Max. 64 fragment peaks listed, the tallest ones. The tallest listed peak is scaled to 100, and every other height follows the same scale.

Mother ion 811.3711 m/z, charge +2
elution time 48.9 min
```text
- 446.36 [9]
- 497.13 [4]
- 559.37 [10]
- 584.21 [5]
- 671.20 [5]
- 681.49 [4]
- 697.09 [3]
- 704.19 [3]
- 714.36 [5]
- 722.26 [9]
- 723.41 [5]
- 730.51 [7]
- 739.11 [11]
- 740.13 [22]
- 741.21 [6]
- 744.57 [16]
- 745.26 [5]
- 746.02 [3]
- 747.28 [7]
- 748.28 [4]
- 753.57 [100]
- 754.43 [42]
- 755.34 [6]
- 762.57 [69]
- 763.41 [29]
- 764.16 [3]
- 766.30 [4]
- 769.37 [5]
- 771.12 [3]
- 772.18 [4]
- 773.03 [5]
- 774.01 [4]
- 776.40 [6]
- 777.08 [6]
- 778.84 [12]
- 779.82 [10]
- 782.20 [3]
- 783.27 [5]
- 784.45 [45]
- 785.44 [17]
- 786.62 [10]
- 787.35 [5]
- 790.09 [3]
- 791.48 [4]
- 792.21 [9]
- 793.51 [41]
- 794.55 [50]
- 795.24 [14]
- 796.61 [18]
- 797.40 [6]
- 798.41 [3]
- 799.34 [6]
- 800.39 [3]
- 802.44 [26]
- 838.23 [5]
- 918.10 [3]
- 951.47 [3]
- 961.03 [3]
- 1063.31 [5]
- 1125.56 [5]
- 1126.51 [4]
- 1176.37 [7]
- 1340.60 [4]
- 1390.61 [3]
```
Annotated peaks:
| m/z | ion |
|---|---|
| 446.36 | y4 |
| 497.13 | b5 |
| 559.37 | y5 |
| 584.21 | b6 |
| 671.20 | b7 |
| 762.57 | precursor-H3PO4 2+ |
| 784.45 | y8 |
| 785.44 | y8 isotope |
| 802.44 | precursor-H2O 2+ |
| 838.23 | b8 |
| 951.47 | y9 |
| 1063.31 | b11 |
| 1125.56 | y11 |
| 1126.51 | y11 isotope |
| 1176.37 | b12 |
| 1340.60 | y13 |
| 1390.61 | b14 |
Possible sequences: {"GSHSQSSS[Phospho]PGALTLGR": "98%"}
Molecular formula: C62H105N22O27P
Calculated monoisotopic mass: 1620.7257 Da
Error: +1.2 ppm
Share of listed intensity explained: 30%
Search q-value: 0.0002
From protein: Synapsin-1 (Syn1, O88935)
Residues: 431-446
Taxon: Mus musculus
Measured neutral mass: 1620.728 Da

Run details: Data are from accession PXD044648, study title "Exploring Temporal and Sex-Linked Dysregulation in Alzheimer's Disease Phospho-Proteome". The sample under study is from Mus musculus. The sample: material: hippocampus; time: 9 months of age; extract: TiO2-enriched phosphopeptides. Digestion of the proteins employed trypsin. Instrument = LTQ Orbitrap Elite; fragmentation = CID. Fragment m/z values are accurate only to about 0.5.